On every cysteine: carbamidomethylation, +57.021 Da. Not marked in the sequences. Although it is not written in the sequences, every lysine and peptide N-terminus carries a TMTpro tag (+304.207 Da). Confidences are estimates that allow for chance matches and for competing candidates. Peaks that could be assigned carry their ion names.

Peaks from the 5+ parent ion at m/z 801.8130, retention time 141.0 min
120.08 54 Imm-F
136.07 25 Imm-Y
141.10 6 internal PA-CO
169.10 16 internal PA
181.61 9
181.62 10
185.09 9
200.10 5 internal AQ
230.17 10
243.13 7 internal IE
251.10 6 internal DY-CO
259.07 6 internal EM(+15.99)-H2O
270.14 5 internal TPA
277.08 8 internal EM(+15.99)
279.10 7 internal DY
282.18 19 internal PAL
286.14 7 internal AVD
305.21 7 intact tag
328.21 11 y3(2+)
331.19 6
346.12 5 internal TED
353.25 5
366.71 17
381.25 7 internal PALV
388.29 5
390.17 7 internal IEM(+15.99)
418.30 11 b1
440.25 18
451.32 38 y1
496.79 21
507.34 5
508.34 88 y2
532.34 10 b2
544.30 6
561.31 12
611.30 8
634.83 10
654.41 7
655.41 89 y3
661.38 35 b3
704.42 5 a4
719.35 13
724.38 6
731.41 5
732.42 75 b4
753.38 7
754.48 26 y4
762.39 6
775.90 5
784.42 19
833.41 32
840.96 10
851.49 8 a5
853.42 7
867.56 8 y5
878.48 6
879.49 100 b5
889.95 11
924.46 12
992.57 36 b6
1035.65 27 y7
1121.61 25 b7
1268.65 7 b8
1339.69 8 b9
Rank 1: INEAFIEM(+15.99)ATTEDAQAAVDYYTTTPALVFGK
Estimated confidence: 99%
Chemical formula: C168[13C]14H280N36[15N]4O58S | Theoretical neutral mass: 4004.0262 Da | Error: +0.6 ppm | Intensity explained: 73% | Backbone bonds with an ion: 15 of 30 | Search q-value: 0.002 | Observed mass: 4004.029 Da | Order not shown by the fragments: T10-T24, P25-A26

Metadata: This sample is of Homo sapiens origin. Proteins were subjected to digestion with trypsin. Acquisition: HCD on Orbitrap Eclipse.